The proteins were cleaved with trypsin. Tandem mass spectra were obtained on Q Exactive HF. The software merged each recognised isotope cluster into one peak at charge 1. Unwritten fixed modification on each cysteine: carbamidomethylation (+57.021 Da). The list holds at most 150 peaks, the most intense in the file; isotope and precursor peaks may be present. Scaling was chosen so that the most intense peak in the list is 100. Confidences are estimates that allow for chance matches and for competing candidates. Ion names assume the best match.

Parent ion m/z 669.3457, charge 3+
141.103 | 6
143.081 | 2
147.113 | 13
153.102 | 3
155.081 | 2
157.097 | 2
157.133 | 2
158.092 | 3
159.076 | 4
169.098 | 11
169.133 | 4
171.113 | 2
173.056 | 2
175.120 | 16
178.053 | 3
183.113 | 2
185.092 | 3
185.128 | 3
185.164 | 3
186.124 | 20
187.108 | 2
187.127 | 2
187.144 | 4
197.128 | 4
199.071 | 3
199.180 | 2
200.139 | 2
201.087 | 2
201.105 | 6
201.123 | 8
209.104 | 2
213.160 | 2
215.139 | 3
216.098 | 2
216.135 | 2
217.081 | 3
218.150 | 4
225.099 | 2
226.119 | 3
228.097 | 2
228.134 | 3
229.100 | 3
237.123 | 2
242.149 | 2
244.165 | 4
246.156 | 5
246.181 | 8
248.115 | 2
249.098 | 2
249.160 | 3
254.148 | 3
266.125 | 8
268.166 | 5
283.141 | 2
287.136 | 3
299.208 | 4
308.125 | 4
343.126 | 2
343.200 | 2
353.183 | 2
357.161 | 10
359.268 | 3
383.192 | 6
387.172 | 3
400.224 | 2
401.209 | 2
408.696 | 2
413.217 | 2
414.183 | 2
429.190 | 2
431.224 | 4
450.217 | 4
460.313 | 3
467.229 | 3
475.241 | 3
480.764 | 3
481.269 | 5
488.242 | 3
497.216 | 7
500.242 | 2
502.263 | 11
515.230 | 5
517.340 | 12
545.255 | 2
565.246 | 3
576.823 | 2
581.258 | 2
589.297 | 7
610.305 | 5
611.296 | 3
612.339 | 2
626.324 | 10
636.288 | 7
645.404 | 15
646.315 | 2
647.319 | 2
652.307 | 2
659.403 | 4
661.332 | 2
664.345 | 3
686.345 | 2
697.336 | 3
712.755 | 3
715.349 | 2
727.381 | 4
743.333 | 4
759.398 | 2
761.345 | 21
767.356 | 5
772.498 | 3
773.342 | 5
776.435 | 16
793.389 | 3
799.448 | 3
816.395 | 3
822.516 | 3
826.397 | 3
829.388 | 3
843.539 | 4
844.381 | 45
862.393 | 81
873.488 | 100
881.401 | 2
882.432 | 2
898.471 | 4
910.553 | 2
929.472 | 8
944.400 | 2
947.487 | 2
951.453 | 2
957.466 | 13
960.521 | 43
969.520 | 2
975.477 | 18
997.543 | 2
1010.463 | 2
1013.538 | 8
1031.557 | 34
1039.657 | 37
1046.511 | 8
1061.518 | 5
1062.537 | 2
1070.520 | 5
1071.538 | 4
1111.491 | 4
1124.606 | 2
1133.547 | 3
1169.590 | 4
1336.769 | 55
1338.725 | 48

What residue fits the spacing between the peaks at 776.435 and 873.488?
With a residue mass of 97.053, proline (P) matches the gap of 97.053.

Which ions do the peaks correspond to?
147.113 is y1; 246.181 is y2; 359.268 is y3; 460.313 is y4; 517.340 is y5; 776.435 is y7; 873.488 is y8; 960.521 is y9; 480.764 is y9²⁺; 1031.557 is y10; 216.135 is b2; 431.224 is b5; 502.263 is b6; 589.297 is b7; 646.315 is b8; 761.345 is b9; 862.393 is b10; 975.477 is b11; 488.242 is b11²⁺; 1046.511 is b12; 1133.547 is b13; 1013.538 is y10-H2O; 413.217 is b5-H2O; 743.333 is b9-H2O; 844.381 is b10-H2O; 957.466 is b11-H2O; 947.487 is a11; 143.081 is int. AA; 157.097 is int. SP-CO; 157.133 is int. LA-CO; 159.076 is int. SA; 173.056 is int. GD; 185.092 is int. SP; 185.128 is int. LA; 185.164 is int. IV-CO; 187.144 is int. TL-CO; 197.128 is int. TL-H2O; 199.071 is int. DT-H2O; 201.105 is int. PM-CO; 213.160 is int. IV; 215.139 is int. TL; 216.098 is int. GSA; 217.081 is int. DT; 229.100 is int. PM; 287.136 is int. QGT; 357.161 is int. PMQ; 387.172 is int. ASPM; 414.183 is int. PMQG; 515.230 is int. PMQGT

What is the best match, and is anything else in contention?
KSGSAASGDTLASPMQGTIVK
Probability correct: 99%
Runners-up: none in contention

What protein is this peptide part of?
biotin carboxylase (accC, A0ABY3YZE2), residues 512 to 532.

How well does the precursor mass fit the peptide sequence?
The deviation from the calculated m/z of 669.3456 is +0.1 ppm.

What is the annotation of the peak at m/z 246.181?
The ion y2 gives the peak at m/z 246.181; it corresponds to the last 2 residues (VK), charge 1+.

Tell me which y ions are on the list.
y1, y2, y3, y4, y5, y7, y8, y9 and y10.